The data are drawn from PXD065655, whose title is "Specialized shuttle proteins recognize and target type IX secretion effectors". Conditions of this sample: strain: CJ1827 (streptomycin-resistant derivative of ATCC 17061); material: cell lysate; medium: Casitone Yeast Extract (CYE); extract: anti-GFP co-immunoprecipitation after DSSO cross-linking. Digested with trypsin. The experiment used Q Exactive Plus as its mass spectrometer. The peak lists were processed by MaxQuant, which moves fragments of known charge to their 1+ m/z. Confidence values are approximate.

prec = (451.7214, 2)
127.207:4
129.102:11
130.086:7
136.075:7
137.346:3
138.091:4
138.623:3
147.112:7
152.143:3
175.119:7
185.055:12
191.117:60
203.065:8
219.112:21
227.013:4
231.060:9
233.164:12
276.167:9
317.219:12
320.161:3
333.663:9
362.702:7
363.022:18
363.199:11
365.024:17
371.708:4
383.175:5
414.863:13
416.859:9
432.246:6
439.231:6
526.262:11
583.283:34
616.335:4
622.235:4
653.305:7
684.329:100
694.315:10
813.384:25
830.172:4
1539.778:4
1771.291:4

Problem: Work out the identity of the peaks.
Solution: y1 +R (175.119); y3 +TY (439.231); y4 +S (526.262); y5 +G (583.283); y6 +T (684.329); b2 +AF (219.112); b3 +T (320.161); y6-H2O(2+) (333.663); y7-H2O (813.384); a2 (191.117); immonium Y (136.075)

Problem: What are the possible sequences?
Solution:
#1 AFTGSTYR [0.98]

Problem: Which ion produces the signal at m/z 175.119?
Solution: The ion observed at m/z 175.119 is y1. It represents the last residue (R), charge 1+.